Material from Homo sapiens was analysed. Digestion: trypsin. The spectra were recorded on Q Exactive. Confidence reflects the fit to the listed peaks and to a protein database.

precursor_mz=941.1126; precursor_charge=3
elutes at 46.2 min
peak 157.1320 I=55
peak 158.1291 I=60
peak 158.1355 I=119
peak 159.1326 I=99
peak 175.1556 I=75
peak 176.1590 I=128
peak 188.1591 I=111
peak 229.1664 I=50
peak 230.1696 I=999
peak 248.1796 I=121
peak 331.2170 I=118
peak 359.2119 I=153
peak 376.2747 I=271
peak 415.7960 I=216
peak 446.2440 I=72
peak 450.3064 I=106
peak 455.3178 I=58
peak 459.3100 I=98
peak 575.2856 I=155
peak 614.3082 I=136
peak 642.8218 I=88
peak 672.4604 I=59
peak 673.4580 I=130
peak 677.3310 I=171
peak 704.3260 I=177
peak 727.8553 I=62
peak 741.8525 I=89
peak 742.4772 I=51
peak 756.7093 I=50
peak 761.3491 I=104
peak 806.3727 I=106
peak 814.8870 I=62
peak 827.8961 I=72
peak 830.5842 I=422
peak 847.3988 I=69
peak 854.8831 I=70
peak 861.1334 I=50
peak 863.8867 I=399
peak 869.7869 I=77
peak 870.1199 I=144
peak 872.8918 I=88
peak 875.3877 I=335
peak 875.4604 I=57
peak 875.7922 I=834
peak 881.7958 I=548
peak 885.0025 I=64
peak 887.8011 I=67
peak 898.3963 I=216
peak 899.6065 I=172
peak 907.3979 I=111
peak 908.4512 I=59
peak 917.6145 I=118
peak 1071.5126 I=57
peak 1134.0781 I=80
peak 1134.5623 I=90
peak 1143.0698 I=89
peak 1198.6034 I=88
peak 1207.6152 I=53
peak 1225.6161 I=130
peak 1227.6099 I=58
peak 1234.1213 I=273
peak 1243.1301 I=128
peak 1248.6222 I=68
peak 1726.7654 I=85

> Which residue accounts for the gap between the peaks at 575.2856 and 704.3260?
Taking the difference yields 129.0404, in agreement with glutamate (E), residue mass 129.0426.

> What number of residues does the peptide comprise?
A total of 18 residues.

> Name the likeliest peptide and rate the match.
[TMT6plex]-ESEEGNPVRGS[Phospho]EEDS[Phospho]PK[TMT6plex]K[TMT6plex], 0.99

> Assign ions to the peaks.
ion	m/z
cleaved tag	230.1696
a1	331.2170
b1	359.2119
y1	376.2747
y3 2+	415.7960
b2	446.2440
y4-H3PO4 2+	450.3064
b3	575.2856
b9 2+	614.3082
b10 2+	642.8218
b11-H3PO4 2+	677.3310
b4	704.3260
b12-H3PO4 2+	741.8525
b5	761.3491
b13-H3PO4 2+	806.3727
y3	830.5842
a6	847.3988
b14-H3PO4 2+	863.8867
b6	875.3877
y4-H3PO4	899.6065
precursor-H3PO4 3+	908.4512
b8	1071.5126
b9	1227.6099
b14-H3PO4	1726.7654

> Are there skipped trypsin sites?
Missed sites: 2, after R9 and K17.